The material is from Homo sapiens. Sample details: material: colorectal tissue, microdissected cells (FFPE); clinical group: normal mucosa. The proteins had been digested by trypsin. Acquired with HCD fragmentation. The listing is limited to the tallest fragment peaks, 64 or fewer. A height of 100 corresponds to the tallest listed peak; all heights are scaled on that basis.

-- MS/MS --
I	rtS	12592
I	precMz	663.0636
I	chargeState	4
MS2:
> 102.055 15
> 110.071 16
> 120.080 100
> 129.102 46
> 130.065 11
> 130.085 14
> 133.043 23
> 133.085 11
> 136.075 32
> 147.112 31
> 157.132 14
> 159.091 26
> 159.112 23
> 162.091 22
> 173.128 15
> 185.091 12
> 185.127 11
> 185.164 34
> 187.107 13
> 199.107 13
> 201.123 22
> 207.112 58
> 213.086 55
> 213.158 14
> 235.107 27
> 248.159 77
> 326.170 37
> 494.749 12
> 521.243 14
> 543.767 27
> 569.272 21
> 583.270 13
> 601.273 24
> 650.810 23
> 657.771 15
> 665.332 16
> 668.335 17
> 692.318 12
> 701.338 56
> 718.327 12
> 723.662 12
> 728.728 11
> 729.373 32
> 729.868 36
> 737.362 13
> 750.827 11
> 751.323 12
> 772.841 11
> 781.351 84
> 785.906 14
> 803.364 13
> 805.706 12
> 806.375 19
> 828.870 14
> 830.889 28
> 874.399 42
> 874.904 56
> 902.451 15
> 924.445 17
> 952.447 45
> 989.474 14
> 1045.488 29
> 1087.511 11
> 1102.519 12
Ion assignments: 147.112 is y1 +K, 248.159 is y2 +T, 543.767 is y10(2+), 601.273 is y11(2+) +D, 650.810 is y12(2+) +V, 701.338 is y13(2+) +T, 781.351 is y14(2+) +C[Carbamidomethyl], 521.243 is y14(3+), 830.889 is y15(2+) +V, 874.399 is y16(2+) +S, 583.270 is y16(3+), 952.447 is y18(2+) +GV, 1045.488 is y19(2+) +W, 805.706 is y22(3+) +PDL, 235.107 is b2 +FS, 803.364 is b7, 902.451 is b8 +V, 989.474 is b9 +S, 129.102 is y1-H2O, 130.085 is y1-NH3, 772.841 is y14-NH3(2+), 207.112 is a2, 159.112 is internal VS-CO, 173.128 is internal TV-CO, 185.091 is internal SP, 187.107 is internal VS, 201.123 is internal TV, 213.086 is internal PD, 326.170 is internal PDL, 569.272 is internal PDLWG, 668.335 is internal PDLWGV, 110.071 is imm(H), 120.080 is imm(F), 133.043 is imm(C(cam)), 159.091 is imm(W), 874.904 is y16(2+)+i
Best match: FSPDLWGVSVC[Carbamidomethyl]TVDGQRHSTGDTK 0.99
Mass error: -1.4 ppm | Intensity explained: 71% | Bonds covered: 13 of 23 | Protein's organism: Homo sapiens | Precursor neutral mass: 2648.225 Da